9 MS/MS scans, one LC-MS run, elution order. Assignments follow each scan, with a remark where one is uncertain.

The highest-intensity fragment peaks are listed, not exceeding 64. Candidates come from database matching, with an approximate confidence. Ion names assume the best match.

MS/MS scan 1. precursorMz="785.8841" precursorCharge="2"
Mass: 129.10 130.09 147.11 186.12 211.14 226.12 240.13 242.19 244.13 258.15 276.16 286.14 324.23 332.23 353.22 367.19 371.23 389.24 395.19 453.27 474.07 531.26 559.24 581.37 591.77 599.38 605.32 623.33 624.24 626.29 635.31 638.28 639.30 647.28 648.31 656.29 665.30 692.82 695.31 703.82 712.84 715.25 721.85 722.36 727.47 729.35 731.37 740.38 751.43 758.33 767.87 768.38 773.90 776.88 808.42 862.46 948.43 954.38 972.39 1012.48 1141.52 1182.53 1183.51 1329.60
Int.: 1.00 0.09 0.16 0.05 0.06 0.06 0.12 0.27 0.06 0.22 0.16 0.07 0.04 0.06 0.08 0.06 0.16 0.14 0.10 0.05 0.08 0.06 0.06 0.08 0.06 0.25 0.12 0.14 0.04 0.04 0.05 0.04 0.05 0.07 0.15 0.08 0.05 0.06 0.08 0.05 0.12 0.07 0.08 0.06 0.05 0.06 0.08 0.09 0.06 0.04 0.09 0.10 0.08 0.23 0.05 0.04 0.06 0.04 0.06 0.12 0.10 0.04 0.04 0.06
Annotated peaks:
ion	m/z
y1 +K	147.11
y2 +E	276.16
y3 +L	389.24
y5 +PL	599.38
y6 +K	727.47
y10^2	665.30
y11^2 +K	729.35
b2 +LK	242.19
b3 +E	371.23
b4 +C[+57.0215]	531.26
b7 +C[+57.0215]E[+23.9581]K	972.39
b9 +PL	1182.53
b9^2	591.77
b10^2 +L	648.31
b11^2 +E	712.84
y1-H2O	129.10
y1-NH3	130.09
y2-H2O	258.15
y5-H2O	581.37
y7-H2O	862.46
y9-NH3	1183.51
y10-H2O^2	656.29
b3-H2O	353.22
b7-H2O	954.38
b10-H2O^2	639.30
b11-H2O^2	703.82
precursor-H2O^2	776.88
PL internal	211.14
PLL internal	324.23
PLLE internal	453.27
C[+57.0215]C[+57.0215]E[+23.9581] internal	474.07
Peptide: LKEC[+57.0215]C[+57.0215]EKPLLEK + an aluminium ion in place of three protons (+23.958 Da) (site open)
Assignment confidence: strong

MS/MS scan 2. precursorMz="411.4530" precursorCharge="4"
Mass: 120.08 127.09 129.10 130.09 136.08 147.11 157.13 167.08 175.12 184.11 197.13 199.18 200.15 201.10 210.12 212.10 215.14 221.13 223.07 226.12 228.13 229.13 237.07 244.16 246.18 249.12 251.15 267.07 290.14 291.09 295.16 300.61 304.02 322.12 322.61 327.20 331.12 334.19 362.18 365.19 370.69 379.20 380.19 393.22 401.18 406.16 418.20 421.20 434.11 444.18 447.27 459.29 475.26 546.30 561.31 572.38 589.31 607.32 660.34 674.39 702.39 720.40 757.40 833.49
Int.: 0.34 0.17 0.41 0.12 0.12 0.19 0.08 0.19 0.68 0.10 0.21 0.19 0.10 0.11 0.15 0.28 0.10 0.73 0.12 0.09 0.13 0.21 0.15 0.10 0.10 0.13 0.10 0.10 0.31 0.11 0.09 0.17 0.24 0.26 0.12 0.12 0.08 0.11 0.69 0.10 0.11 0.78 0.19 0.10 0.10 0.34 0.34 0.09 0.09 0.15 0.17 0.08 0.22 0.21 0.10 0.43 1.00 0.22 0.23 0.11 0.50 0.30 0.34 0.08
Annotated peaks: no ion series assigned
Peptide: no confident match

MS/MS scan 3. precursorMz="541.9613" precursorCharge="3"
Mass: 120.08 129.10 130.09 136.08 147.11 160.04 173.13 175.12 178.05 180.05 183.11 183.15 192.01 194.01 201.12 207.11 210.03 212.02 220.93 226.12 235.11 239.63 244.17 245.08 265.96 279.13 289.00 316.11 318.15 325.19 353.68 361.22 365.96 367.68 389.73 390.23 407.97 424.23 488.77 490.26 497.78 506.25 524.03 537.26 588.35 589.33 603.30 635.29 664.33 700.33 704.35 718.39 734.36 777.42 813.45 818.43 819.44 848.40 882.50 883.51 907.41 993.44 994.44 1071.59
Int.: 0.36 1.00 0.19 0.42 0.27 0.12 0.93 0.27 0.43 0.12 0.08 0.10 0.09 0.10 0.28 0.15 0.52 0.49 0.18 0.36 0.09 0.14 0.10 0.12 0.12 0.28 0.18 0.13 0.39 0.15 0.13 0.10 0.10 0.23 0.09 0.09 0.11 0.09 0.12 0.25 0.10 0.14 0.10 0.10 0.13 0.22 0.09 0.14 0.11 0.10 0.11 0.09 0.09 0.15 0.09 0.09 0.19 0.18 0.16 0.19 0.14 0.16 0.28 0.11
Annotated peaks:
ion	m/z
y1 +K	147.11
y6	664.33
y7 +L	777.42
b4	506.25
b5 +E	635.29
b5^2	318.15
b6 +V	734.36
b6^2	367.68
b7^2 +L	424.23
y1-H2O	129.10
y1-NH3	130.09
Peptide: DRPHEVLLCSDLVK
Assignment confidence: moderate

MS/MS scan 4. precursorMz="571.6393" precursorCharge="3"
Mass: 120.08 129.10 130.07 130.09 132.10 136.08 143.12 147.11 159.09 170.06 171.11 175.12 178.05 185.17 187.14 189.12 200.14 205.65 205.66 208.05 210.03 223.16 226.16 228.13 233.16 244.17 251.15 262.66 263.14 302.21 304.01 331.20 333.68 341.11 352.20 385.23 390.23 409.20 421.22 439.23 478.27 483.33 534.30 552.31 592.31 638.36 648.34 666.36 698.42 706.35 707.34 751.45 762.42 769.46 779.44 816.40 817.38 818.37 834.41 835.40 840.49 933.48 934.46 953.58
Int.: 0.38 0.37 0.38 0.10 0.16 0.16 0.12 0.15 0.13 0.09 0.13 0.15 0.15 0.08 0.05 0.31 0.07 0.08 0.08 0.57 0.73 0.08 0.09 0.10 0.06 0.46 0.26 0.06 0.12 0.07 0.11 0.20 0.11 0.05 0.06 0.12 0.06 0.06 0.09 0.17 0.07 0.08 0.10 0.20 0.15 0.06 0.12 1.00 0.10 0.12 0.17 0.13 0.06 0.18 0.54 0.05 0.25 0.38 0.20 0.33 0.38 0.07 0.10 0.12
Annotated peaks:
ion	m/z
y1 +K	147.11
y2 +P	244.17
y3 +S	331.20
y4 +F	478.27
y5 +N	592.31
y6 +N[+0.9840]	707.34
y7 +Q	835.40
y8 +V	934.46
b2 +HL	251.15
b3 +T	352.20
b4 +S	439.23
b5 +L	552.31
b6 +N	666.36
b6^2	333.68
b7 +L	779.44
b7^2	390.23
y1-H2O	129.10
y1-NH3	130.09
y2-H2O	226.16
y7-H2O	817.38
y7-NH3	818.37
y7-H2O^2	409.20
b4-H2O	421.22
b5-H2O	534.30
b6-H2O	648.34
b7-NH3	762.42
a2	223.16
a6	638.36
a7	751.45
LN-CO internal	200.14
LN internal	228.13
imm. F	120.08
Peptide: HLTSLNLVQN[+0.9840]NFSPK
Assignment confidence: strong
Modifications: deamidation on N10 | Calculated monoisotopic mass: 1711.8893 Da | Residues the ladder does not order: H1-L2

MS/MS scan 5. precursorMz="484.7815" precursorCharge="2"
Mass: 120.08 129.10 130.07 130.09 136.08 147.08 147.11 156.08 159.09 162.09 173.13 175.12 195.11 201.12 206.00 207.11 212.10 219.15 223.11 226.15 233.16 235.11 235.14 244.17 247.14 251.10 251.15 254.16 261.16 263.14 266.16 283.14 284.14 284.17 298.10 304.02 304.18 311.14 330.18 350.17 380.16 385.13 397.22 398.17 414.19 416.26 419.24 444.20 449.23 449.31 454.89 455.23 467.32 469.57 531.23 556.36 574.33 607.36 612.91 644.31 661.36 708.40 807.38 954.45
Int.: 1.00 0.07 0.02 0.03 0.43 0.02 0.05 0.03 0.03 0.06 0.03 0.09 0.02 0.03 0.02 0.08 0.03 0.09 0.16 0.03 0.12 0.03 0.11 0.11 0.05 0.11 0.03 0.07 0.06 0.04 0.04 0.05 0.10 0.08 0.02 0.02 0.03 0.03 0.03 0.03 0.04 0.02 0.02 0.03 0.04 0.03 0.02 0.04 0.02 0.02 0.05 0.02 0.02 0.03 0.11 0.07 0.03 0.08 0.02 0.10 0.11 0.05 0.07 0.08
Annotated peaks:
ion	m/z
y1 +Q	147.08
y2 +H	284.14
y3 +L	397.22
y5 +PL	607.36
y5^2	304.18
y6 +T	708.40
b2 +IF	261.16
y4-NH3^2	247.14
y7-H2O^2	419.24
a2	233.16
imm. F	120.08
Peptide: IFTPLLHQ
Assignment confidence: weak

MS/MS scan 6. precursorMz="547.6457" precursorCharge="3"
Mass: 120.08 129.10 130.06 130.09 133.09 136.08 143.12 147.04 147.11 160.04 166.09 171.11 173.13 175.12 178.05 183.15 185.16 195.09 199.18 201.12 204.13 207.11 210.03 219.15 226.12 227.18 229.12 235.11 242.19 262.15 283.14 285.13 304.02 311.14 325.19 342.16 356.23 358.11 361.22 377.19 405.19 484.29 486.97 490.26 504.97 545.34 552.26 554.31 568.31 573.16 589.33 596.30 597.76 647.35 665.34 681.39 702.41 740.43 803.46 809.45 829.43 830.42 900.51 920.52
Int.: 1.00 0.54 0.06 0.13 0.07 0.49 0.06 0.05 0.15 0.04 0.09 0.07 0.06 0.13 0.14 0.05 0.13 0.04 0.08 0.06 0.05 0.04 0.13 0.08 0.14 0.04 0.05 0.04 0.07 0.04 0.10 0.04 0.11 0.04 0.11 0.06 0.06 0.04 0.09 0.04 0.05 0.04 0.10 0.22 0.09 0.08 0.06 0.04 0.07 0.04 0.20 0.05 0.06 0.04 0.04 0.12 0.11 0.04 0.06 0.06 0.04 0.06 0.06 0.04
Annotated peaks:
ion	m/z
y1 +F	166.09
b2 +LK	242.19
b3 +N	356.23
b5 +PD	568.31
b6 +L	681.39
y7-NH3	830.42
GHF internal	342.16
imm. F	120.08
Peptide: LKNPDLIQVGHFLF
Assignment confidence: moderate

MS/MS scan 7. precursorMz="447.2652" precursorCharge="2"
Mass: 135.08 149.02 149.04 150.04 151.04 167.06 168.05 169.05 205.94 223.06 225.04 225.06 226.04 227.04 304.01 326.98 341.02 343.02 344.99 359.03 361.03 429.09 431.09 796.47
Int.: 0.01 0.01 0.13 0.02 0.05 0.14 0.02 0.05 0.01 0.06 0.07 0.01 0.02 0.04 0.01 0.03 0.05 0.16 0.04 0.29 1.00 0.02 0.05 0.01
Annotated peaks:
ion	m/z
y7	796.47
Peptide: PNTALHLK
Assignment confidence: weak

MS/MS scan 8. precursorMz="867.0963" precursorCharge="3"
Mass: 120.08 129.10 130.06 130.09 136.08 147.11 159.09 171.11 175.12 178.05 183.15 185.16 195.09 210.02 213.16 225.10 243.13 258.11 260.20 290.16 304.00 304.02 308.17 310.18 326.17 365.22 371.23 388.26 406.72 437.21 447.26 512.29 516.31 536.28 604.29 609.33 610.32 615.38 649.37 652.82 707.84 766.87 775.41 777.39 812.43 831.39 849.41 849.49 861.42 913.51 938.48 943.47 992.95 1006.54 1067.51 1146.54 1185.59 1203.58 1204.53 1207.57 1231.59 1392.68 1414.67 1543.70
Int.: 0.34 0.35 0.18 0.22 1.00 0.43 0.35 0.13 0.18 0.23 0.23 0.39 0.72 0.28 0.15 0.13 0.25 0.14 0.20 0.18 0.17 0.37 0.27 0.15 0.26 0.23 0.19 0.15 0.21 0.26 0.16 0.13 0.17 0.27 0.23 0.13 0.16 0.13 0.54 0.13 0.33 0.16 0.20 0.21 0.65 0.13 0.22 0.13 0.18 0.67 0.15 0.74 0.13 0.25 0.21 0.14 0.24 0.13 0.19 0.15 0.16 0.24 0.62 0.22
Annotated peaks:
ion	m/z
y1 +K	147.11
y2 +L	260.20
y3 +Q	388.26
y4 +Q	516.31
y5 +V	615.38
y6 +C[+57.0215]	775.41
y7 +Y	938.48
y8 +E	1067.51
y11 +PID	1392.68
y12 +E[+21.9819]	1543.70
y18^2	1146.54
y20^2 +GL	1231.59
b2 +HG	195.09
b3 +L	308.17
b4 +E	437.21
b5 +V	536.28
b6 +I	649.37
b7 +Y	812.43
b7^2	406.72
b8 +M	943.47
b10 +IE[+21.9819]	1207.57
b10^2	604.29
b11^2 +P	652.82
b13^2 +ID	766.87
b14^2 +E	831.39
b16^2 +YC[+57.0215]	992.95
y1-H2O	129.10
y1-NH3	130.09
y3-NH3	371.23
b3-H2O	290.16
precursor-NH3^3	861.42
GL internal	171.11
VI-CO internal	185.16
VI internal	213.16
LE internal	243.13
PID internal	326.17
imm. Y	136.08
Peptide: HGLEVIYMIEPIDEYC[+57.0215]VQQLK + a sodium ion in place of a proton (+21.982 Da) (site open)
Assignment confidence: strong

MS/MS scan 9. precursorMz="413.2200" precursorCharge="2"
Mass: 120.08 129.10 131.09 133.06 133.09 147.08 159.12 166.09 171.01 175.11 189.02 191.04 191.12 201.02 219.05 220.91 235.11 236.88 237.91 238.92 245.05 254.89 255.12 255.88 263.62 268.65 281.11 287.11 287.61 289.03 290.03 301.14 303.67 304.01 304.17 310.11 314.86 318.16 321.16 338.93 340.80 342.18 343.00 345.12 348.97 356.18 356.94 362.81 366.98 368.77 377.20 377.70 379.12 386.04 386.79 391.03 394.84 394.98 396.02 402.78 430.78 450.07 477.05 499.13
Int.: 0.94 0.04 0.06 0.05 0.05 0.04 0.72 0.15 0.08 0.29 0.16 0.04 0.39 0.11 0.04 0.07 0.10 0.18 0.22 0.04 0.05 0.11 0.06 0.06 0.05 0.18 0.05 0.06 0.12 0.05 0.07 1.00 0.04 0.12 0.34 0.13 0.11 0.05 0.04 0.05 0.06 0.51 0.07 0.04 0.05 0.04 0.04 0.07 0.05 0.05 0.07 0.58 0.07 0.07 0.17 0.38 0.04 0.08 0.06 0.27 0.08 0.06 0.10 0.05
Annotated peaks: no ion series assigned
Peptide: no peptide assigned

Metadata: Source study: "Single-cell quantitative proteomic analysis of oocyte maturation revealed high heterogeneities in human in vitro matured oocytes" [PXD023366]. Sample organism: Homo sapiens. Conditions of this sample: material: oocyte (single cell); time: germinal vesicle stage; treatment: none (immature). Digestion was done with trypsin. Spectra were recorded on Q Exactive HF using HCD fragmentation.